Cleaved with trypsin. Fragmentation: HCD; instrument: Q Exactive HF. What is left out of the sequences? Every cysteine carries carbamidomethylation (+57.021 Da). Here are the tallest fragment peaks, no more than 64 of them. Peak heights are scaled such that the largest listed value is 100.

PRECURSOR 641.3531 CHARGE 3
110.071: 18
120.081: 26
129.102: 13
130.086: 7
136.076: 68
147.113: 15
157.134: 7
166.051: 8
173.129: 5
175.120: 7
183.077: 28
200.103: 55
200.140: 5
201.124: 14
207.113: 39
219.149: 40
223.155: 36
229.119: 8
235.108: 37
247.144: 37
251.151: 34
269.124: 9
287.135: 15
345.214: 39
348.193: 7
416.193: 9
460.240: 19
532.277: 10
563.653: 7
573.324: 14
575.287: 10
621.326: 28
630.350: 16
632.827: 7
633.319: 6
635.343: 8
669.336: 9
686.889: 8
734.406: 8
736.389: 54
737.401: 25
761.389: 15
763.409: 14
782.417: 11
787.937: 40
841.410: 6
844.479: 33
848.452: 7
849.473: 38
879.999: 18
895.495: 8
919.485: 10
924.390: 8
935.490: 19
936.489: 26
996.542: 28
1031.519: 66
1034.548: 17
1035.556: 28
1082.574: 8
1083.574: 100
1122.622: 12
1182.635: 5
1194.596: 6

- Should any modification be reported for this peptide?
  No modifications to list.

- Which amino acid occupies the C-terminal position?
  K = lysine.

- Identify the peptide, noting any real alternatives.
  YAITTLHNLLLHQEGAK, 99%

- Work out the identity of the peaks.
  Imm-H at 110.071, y1-H2O at 129.102, y1-NH3 at 130.086, Imm-Y at 136.076, y1 at 147.113, y2-H2O at 200.140, y2-NH3 at 201.124, a2 at 207.113, b2 at 235.108, b3 at 348.193, y5 at 532.277, y11++ at 630.350, prec-H2O+++ at 635.343, y6 at 669.336, y12++ at 686.889, y7 at 782.417, y14++ at 787.937, y15++ at 844.479, y16++ at 879.999, y8 at 895.495, y10 at 1122.622